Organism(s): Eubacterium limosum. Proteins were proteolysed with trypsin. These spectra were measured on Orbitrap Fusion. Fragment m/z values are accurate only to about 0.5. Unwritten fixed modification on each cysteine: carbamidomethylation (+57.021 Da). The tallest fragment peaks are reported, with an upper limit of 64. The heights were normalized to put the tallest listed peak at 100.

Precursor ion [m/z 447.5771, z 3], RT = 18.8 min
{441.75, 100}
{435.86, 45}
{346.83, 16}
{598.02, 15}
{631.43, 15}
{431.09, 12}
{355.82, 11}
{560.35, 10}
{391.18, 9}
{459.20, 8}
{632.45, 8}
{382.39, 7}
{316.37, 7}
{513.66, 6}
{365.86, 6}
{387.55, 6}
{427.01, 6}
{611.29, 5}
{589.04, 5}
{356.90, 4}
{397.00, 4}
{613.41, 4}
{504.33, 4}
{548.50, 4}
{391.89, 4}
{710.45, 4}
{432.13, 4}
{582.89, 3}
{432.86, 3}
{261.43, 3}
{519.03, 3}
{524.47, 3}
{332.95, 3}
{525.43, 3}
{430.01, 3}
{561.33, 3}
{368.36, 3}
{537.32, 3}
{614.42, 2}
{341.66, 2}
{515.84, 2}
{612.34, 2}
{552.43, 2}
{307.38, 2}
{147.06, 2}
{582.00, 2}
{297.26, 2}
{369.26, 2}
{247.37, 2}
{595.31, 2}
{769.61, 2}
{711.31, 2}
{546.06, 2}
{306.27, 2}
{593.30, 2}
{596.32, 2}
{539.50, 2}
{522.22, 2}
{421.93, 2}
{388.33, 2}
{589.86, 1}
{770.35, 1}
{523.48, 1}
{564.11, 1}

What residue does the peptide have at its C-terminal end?
Lysine [K].

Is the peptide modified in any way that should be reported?
None.

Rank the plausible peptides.
LHDSGTVATNVVK [near certain, 99%]

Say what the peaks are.
435.86 y9-H2O++; 346.83 b7-H2O++; 598.02 b12++; 631.43 y6+; 355.82 b7++; 560.35 y5+; 391.18 b8++; 459.20 y4+; 632.45 y6+ isotope; 316.37 y6++; 365.86 y7++; 611.29 b6+; 613.41 y6-H2O+; 710.45 b7+; 561.33 y5+ isotope; 612.34 b6+ isotope; 147.06 y1+; 711.31 b7+ isotope

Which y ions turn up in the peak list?
y1, y4, y5, y6 and y7.

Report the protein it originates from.
Trimethylamine methyltransferase (MTTB) (B2M23_06095, A0AAC9QT15), residues 168 to 180 (not unique: other genes encoding it, 2).

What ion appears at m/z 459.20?
m/z 459.20 = y4+; the last 4 residues (NVVK), charge 1+.

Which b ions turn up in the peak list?
b6, b7, b8 and b12.